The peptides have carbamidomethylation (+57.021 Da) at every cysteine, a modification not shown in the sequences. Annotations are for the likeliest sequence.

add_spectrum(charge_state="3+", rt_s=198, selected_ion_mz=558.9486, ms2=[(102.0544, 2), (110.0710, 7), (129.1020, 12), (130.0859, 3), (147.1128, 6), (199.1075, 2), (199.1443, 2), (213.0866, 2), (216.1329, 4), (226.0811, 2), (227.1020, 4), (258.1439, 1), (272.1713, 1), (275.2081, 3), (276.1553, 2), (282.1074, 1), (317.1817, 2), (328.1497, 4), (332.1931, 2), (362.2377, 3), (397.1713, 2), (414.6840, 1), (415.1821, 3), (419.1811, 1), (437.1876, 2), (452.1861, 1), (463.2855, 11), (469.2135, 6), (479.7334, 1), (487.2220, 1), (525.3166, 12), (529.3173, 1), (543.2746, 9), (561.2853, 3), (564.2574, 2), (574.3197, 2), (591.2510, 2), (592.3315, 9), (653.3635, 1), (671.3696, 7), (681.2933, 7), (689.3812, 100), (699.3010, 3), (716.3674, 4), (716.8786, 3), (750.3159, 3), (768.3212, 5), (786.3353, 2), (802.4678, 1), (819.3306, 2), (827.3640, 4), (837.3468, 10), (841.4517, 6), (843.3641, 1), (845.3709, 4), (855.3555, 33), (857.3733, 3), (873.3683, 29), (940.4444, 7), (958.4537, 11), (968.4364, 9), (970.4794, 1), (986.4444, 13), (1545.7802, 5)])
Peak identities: 147.11 y1 +K | 275.21 y2 +K | 362.24 y3 +S | 463.29 y4 +T | 592.33 y5 +E | 689.38 y6 +P | 802.47 y7 +L | 716.37 y13²⁺ | 1545.78 y14 +N | 487.22 b4 | 699.30 b6 +PD | 786.34 b7 +S | 873.37 b8 +S | 437.19 b8²⁺ | 986.44 b9 +L | 129.10 y1-H2O | 130.09 y1-NH3 | 574.32 y5-H2O | 671.37 y6-H2O | 226.08 b2-H2O | 469.21 b4-H2O | 681.29 b6-H2O | 768.32 b7-H2O | 855.36 b8-H2O | 968.44 b9-H2O | 102.05 a1 | 845.37 a8 | 958.45 a9 | 199.11 internal PE-CO | 213.09 internal PD | 216.13 internal SK | 227.10 internal PE | 317.18 internal TSK | 328.15 internal PET | 415.18 internal PETS | 543.27 internal PETSK
Shortlist: {"ENSRPDSSLPETSKK": 0.99}
Elemental formula: C68H115N21O28; Monoisotopic mass: 1673.8220 Da; Precursor mass error: +1.2 ppm; Intensity explained: 79%; Bonds covered: 12 of 14; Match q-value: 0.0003; Neutral mass: 1673.824 Da

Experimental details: For digestion, trypsin was used. Instrument of acquisition: Orbitrap Fusion Lumos.